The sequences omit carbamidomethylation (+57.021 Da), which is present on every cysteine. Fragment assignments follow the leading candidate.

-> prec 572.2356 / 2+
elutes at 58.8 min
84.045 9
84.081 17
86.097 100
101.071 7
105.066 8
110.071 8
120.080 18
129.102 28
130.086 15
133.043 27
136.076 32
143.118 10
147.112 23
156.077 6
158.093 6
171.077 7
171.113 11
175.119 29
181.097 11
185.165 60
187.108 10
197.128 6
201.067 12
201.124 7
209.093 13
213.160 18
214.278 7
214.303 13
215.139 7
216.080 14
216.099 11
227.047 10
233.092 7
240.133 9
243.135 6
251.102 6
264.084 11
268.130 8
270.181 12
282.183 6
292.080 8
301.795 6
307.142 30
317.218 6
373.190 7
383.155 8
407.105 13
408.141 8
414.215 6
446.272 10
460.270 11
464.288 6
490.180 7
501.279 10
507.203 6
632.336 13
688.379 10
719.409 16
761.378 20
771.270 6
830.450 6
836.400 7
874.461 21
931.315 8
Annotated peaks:
86.10 → Imm-L/I
185.17 → a2+
307.14 → y2+
129.10 → y1-H2O+
133.04 → Imm-C(cam)
147.11 → y1+
213.16 → b2+
84.08 → Imm-K-NH3
130.09 → y1-NH3+
407.11 → internal-CMD
931.32 → y6+
373.19 → b3+
507.20 → y3-H2O+
771.27 → y5+
Candidate: VLCMDW[Dioxidation]CK
Posterior probability: 70%
Next best: VLCM[Dioxidation]DWCK (20%)
Measured neutral mass: 1142.457 Da

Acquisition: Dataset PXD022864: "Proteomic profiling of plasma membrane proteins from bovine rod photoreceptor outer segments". Species listed for the study: Bos taurus and Mus musculus. Conditions of this sample: material: retina serial section; section number: 2. The proteins underwent trypsin digestion. The peptide ions were fragmented by HCD; the mass spectrometer was Q Exactive HF.